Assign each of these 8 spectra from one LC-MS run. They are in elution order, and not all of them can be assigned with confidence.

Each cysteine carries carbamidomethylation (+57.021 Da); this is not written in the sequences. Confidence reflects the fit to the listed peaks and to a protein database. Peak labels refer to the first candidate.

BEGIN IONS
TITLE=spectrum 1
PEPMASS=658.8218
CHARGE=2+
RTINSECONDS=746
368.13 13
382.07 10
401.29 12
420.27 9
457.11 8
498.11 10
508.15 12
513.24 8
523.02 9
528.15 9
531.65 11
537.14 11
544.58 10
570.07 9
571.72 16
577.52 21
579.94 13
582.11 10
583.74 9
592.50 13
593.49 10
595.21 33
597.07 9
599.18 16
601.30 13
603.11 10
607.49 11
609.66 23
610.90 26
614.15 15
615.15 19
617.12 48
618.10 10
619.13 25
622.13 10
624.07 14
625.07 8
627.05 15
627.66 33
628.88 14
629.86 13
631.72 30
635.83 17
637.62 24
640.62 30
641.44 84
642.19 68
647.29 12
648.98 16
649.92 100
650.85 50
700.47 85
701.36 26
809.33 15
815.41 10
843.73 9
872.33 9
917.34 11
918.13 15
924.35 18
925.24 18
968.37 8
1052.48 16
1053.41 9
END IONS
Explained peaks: no assignments
Putative IDs: no confident match

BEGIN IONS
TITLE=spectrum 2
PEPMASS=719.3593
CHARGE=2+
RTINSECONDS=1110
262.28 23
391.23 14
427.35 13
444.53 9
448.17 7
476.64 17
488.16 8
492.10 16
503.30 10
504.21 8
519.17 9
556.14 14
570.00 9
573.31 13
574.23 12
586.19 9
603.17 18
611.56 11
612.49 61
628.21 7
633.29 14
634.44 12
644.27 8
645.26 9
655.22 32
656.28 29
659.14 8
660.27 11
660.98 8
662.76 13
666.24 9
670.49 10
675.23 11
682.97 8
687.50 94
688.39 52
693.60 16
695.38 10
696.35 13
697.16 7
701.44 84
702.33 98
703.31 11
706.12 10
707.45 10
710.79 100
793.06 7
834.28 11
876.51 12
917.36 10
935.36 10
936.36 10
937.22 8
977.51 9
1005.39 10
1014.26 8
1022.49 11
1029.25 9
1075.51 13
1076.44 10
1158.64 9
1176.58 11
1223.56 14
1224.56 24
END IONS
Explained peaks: y2 = 262.28 | y3 = 391.23 | y4 = 519.17 | b5 = 573.31 | b6 = 701.44 | b10 = 1176.58 | b10-H2O = 1158.64 | p-H2O++ = 710.79
Putative IDs:
1. LSMQLQMSKEDK 0.50

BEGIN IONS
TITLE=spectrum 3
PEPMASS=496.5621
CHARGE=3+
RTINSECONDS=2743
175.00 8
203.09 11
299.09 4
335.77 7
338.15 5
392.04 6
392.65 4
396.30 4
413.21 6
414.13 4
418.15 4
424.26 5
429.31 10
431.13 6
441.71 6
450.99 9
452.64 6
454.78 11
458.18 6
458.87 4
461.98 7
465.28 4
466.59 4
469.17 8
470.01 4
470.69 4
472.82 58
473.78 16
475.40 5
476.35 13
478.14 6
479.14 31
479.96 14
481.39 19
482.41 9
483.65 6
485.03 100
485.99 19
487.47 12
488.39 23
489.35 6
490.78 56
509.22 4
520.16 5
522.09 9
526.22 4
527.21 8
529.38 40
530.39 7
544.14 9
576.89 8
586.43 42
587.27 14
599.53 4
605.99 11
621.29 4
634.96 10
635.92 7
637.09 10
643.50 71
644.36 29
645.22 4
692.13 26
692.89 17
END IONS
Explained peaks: y4 = 522.09 | y8++ = 544.14 | b5 = 529.38 | b9++ = 527.21 | p-H2O+++ = 490.78 | b5 M+1 = 530.39
Putative IDs:
1. GIDDKHWNSQCK 0.25

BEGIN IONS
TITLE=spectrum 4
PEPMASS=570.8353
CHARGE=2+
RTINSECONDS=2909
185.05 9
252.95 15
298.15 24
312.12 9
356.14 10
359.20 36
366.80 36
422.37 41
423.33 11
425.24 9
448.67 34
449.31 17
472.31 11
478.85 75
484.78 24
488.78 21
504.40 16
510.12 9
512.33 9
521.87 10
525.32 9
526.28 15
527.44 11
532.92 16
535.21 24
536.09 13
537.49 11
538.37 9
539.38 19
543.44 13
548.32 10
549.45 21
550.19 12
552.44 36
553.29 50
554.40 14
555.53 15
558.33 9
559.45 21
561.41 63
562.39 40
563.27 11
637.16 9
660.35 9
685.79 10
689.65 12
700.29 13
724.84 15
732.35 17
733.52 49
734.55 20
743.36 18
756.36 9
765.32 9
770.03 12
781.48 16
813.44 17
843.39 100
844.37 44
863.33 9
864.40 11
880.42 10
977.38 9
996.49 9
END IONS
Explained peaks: no assignments
Putative IDs: unknown

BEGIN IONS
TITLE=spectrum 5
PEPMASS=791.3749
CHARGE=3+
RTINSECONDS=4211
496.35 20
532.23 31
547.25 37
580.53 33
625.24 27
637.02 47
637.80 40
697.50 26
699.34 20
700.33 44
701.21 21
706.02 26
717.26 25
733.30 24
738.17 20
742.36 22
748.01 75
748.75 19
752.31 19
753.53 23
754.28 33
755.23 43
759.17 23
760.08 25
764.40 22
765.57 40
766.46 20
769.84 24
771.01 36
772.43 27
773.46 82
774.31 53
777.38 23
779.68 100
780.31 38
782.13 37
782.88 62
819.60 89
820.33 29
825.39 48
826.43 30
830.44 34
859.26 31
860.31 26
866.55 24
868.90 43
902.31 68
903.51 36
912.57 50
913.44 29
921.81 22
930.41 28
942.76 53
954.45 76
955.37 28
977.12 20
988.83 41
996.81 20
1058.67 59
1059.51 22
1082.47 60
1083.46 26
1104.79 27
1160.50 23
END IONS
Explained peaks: no assignments
Putative IDs: no confident match

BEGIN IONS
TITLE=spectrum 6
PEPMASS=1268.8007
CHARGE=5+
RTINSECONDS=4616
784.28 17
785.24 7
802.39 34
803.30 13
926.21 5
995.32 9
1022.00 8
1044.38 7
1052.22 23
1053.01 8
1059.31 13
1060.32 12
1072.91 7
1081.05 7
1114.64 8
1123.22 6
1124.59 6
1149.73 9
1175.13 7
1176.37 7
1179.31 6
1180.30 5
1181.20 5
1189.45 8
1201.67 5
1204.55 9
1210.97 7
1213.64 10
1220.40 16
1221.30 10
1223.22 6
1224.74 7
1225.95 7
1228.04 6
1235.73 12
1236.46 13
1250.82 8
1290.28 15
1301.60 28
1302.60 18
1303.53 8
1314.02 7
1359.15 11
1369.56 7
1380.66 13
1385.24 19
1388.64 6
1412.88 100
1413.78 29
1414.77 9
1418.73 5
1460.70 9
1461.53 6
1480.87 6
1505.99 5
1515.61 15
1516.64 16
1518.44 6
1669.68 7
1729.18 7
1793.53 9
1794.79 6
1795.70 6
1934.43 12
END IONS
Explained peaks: no assignments
Putative IDs: unidentified

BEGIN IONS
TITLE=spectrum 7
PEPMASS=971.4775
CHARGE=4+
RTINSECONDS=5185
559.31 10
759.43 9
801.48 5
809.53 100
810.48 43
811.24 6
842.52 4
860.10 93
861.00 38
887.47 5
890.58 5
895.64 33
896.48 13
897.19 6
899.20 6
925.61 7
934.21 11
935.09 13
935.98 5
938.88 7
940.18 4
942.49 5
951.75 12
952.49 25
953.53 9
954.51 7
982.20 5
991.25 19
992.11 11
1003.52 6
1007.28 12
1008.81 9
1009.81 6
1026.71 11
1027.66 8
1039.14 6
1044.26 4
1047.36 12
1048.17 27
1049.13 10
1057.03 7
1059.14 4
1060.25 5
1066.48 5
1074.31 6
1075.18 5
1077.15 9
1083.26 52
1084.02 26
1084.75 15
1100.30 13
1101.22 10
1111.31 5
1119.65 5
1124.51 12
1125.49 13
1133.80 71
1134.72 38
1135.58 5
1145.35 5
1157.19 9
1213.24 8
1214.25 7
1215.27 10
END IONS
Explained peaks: y4 = 559.31 | y6 = 759.43 | y14++ = 809.53 | y15++ = 860.10 | y16++ = 895.64 | y17++ = 951.75 | y18++ = 1008.81 | y19++ = 1044.26 | b18++ = 991.25 | b20++ = 1083.26 | b21++ = 1133.80
Putative IDs:
1. SEAWADNRLPLTEAELALIATPPEDSDM(+15.99)ASLQQQR 0.90

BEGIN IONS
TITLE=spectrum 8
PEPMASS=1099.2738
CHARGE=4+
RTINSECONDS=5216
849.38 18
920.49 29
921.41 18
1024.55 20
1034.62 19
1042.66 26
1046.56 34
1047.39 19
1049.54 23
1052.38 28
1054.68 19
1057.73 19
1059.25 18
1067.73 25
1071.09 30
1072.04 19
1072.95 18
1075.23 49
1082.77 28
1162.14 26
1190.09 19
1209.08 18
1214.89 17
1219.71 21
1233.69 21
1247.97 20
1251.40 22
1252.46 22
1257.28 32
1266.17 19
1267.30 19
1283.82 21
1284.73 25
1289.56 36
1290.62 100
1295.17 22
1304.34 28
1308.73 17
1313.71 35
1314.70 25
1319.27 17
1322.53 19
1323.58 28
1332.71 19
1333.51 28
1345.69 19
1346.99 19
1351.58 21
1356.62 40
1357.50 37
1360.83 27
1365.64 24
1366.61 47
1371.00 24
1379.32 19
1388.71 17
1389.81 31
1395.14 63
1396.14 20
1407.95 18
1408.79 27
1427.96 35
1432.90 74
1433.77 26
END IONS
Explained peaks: no assignments
Putative IDs: not identified

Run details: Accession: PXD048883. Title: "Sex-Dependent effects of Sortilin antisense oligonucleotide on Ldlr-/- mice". Species of origin: Mus musculus. Recorded for this sample: material: aortic arch; genotype: Ldlr knockout; medium: high-fat diet; time: 15 weeks of treatment; treatment: control antisense oligonucleotide (ASO-CT). The digestion used trypsin. Peptides were fragmented with CID and the spectra were recorded on Orbitrap Fusion Lumos. Fragment masses are of low resolution, good to about 0.5 m/z.